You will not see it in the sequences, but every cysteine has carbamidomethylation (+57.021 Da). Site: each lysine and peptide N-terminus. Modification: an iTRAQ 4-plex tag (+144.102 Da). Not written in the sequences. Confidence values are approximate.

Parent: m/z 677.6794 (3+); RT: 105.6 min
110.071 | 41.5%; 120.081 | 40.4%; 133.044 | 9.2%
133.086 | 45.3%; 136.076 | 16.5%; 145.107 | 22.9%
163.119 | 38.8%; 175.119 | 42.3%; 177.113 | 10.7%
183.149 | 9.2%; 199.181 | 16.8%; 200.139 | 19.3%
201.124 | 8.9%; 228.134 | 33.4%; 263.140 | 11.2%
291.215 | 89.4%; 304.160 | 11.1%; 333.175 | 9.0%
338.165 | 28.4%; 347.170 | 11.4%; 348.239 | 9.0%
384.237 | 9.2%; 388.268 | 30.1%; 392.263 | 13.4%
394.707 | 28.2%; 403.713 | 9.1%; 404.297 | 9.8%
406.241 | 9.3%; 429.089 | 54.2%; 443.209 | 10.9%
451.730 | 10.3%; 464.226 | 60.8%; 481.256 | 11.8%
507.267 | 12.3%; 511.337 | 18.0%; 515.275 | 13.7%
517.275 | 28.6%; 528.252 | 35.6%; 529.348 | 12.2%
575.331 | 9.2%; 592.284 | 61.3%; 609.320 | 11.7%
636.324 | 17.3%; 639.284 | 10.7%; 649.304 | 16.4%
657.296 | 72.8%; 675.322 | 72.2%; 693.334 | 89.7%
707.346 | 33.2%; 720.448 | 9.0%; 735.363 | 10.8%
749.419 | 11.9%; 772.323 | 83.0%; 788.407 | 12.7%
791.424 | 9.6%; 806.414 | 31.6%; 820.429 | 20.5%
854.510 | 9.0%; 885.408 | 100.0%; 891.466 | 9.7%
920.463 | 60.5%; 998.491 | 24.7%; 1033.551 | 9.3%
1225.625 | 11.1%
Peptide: GFDQTINLILDESHER
Reliability: 99%
Modifications: only the fixed ones | Calculated monoisotopic mass: 2030.0191 Da | Precursor error: -1.3 ppm | Matched intensity: 55% | Bonds covered: 12 of 15 | Organism: Homo sapiens | Measured neutral mass: 2030.016 Da
Fragment assignments: immonium H at 110.071 | immonium F at 120.081 | y1 at 175.119 | int. IN-CO at 200.139 | int. IN at 228.134 | y2 at 304.160 | y7²⁺ at 443.209 | b3 at 464.226 | y4 at 528.252 | b4 at 592.284 | y5-H2O at 639.284 | y5 at 657.296 | b5-H2O at 675.322 | b5 at 693.334 | y6 at 772.323 | b6-H2O at 788.407 | b6 at 806.414 | y7 at 885.408 | b7 at 920.463 | y8 at 998.491 | b8 at 1033.551 | y10 at 1225.625

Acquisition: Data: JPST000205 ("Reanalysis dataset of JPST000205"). In terms of species, the sample is from Homo sapiens. Quantitative proteomics comparing a metastatic clone of the colorectal cancer cell line HCT116 with its non-metastatic parent clone. Samples were iTRAQ 4-plex labelled (metastatic: 116/117. Sample details: strain: HCT116; material: cells; health: colorectal cancer; itraq mix: metastatic clone (116, 117) vs non-metastatic parent clone (114, 115). The proteins underwent trypsin digestion. Acquired on LTQ Orbitrap Velos.